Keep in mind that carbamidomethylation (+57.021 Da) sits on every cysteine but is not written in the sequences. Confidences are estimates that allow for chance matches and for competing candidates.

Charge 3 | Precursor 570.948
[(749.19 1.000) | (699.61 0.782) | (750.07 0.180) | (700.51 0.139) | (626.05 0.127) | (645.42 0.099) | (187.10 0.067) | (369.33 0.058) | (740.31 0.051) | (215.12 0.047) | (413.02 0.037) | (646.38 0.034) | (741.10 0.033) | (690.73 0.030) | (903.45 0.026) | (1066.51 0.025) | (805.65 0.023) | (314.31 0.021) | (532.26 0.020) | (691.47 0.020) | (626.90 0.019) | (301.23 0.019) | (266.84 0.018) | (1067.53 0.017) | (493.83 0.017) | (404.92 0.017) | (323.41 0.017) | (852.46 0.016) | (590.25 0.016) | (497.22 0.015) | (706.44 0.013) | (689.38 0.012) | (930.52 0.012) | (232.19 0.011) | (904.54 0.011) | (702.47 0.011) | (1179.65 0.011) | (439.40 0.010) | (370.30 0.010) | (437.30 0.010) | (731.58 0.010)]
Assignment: DVVFDRNGYLYHGR [near certain, 99%]
Mods: none
Chemical formula: C77H111N23O22
Monoisotopic mass: 1709.8274 Da
Explained intensity: 74%
Bonds covered: 7 of 13
Protein: Large ribosomal subunit protein uL18 (rplR, Q6MJ28)
Residues: 93-106
Order taken from the database: D1-V2, D5-G8, H12-R14
Annotation:
mz,ion
187.10,a2
314.31,b3
369.33,y3
370.30,y3 isotope
532.26,y4
626.05,y10++
645.42,y5
646.38,y5 isotope
699.61,y11++
749.19,y12++
903.45,b8
904.54,b8 isotope
1066.51,b9
1067.53,b9 isotope

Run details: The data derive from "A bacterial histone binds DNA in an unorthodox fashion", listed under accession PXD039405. Sample conditions: organism: Bdellovibrio bacteriovorus; material: cells; extract: sucrose gradient top fraction (soluble cytosolic proteins); method: LTQ Orbitrap Velos, CID, 120 min stepped gradient. The proteins were cleaved with trypsin. Precursor fragmentation: CID. Fragment m/z values are accurate only to about 0.5.